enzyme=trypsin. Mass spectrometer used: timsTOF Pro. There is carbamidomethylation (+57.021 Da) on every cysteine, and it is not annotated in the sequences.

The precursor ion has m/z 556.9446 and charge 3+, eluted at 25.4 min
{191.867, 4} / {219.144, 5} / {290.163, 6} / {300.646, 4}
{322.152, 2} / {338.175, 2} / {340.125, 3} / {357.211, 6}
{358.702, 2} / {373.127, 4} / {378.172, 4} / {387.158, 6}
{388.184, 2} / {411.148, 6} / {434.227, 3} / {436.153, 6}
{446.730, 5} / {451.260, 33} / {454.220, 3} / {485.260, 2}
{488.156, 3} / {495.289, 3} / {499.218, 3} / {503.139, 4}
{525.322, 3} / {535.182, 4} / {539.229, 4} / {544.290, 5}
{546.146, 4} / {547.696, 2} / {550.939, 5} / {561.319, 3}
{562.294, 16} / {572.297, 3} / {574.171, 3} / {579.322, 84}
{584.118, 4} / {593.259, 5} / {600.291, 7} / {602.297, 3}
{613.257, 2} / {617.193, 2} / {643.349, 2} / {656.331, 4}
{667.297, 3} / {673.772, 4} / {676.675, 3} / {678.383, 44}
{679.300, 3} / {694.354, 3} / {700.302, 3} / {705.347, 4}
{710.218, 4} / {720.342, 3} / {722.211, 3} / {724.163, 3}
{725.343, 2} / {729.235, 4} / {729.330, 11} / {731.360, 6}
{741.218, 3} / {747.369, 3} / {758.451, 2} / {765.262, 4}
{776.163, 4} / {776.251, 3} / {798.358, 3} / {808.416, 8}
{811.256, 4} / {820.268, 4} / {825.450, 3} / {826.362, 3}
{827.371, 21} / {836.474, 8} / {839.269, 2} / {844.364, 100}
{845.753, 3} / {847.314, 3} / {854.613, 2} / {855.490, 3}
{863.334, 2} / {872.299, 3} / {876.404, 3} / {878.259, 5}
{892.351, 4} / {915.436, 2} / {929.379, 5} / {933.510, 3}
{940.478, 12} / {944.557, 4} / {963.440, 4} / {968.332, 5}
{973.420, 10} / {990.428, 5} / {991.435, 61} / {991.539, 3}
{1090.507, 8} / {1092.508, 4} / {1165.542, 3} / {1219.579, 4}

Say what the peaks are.
m/z 338.175: y2
m/z 451.260: y3
m/z 579.322: y4
m/z 290.163: y4++
m/z 678.383: y5
m/z 825.450: y6
m/z 940.478: y7
m/z 357.211: b3
m/z 600.291: b5
m/z 300.646: b5++
m/z 729.330: b6
m/z 844.364: b7
m/z 991.435: b8
m/z 1090.507: b9
m/z 434.227: y3-NH3
m/z 562.294: y4-NH3
m/z 808.416: y6-NH3
m/z 454.220: b4-NH3
m/z 826.362: b7-H2O
m/z 973.420: b8-H2O
m/z 572.297: a5
m/z 550.939: precursor-H2O+++
m/z 488.156: int. NEED

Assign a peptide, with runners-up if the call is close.
KVENEEDFVQLYR (0.99)

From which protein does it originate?
Acetyl-CoA carboxylase (PDIGIT_LOCUS14236, A0A9W4UQD9), residues 261 to 273.